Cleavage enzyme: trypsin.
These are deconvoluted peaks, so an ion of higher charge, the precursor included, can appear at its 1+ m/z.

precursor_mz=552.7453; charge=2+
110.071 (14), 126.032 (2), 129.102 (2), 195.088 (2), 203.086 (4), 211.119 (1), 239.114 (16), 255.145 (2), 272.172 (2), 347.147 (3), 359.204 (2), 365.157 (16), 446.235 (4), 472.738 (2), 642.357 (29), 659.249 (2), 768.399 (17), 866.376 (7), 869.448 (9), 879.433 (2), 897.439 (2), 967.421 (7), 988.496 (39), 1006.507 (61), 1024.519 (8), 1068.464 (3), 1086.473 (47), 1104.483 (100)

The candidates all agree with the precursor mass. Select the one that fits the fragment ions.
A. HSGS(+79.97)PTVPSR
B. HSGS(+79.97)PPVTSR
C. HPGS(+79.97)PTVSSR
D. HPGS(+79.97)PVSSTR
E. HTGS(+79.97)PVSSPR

It is E, HTGS(+79.97)PVSSPR. Count the b and y ions that match: 2 for A, 1 for B, 1 for C, 1 for D and 8 for E.

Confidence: confident
Matched peaks:
272.172 y2
359.204 y3
446.235 y4
642.357 y6
866.376 y8
967.421 y9
239.114 b2
659.249 b6
255.145 y2-NH3
768.399 y8-H3PO4
869.448 y9-H3PO4
365.157 b4-H3PO4
211.119 a2
1104.483 parent
110.071 immonium H